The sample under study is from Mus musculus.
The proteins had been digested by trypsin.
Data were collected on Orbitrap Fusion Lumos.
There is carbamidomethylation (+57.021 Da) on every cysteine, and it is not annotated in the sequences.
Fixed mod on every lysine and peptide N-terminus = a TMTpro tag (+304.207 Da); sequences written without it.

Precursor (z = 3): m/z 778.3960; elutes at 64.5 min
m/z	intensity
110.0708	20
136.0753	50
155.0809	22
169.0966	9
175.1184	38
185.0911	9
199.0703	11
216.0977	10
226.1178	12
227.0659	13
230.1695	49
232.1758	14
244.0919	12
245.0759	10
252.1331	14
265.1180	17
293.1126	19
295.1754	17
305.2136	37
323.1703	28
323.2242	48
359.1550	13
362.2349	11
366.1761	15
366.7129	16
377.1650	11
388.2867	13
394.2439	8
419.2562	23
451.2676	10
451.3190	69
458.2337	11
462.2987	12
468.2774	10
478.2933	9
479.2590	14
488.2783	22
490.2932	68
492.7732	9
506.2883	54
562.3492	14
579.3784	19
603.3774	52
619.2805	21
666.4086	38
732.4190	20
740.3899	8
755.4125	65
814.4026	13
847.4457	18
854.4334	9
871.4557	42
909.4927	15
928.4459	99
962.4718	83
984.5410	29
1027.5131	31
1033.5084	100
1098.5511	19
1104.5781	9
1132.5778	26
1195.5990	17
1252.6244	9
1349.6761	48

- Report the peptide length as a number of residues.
  Number of residues: 15.

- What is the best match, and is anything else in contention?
  1. GQLEDDAVYEDQSQK - 0.99

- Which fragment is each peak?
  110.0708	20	n/a
136.0753	50	imm. Y
155.0809	22	n/a
169.0966	9	n/a
175.1184	38	n/a
185.0911	9	n/a
199.0703	11	n/a
216.0977	10	n/a
226.1178	12	n/a
227.0659	13	n/a
230.1695	49	n/a
232.1758	14	n/a
244.0919	12	n/a
245.0759	10	n/a
252.1331	14	n/a
265.1180	17	n/a
293.1126	19	n/a
295.1754	17	n/a
305.2136	37	cleaved tag
323.1703	28	n/a
323.2242	48	n/a
359.1550	13	n/a
362.2349	11	b1
366.1761	15	n/a
366.7129	16	n/a
377.1650	11	n/a
388.2867	13	n/a
394.2439	8	n/a
419.2562	23	n/a
451.2676	10	n/a
451.3190	69	y1
458.2337	11	n/a
462.2987	12	a2
468.2774	10	n/a
478.2933	9	n/a
479.2590	14	n/a
488.2783	22	n/a
490.2932	68	b2
492.7732	9	n/a
506.2883	54	n/a
562.3492	14	y2-NH3
579.3784	19	y2
603.3774	52	b3
619.2805	21	n/a
666.4086	38	y3
732.4190	20	b4
740.3899	8	n/a
755.4125	65	n/a
814.4026	13	n/a
847.4457	18	b5
854.4334	9	n/a
871.4557	42	n/a
909.4927	15	y5
928.4459	99	n/a
962.4718	83	b6
984.5410	29	n/a
1027.5131	31	n/a
1033.5084	100	b7
1098.5511	19	n/a
1104.5781	9	a8
1132.5778	26	b8
1195.5990	17	n/a
1252.6244	9	n/a
1349.6761	48	n/a

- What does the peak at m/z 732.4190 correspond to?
  The ion b4 gives the peak at m/z 732.4190; it corresponds to the first 4 residues (GQLE), charge 1+.

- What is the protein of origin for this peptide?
  LIM domain only 7 (Lmo7, A0AAQ4VMW3), residues 1331 to 1345.

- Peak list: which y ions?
  y1, y2, y3 and y5.

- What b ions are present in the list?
  b1, b2, b3, b4, b5, b6, b7 and b8.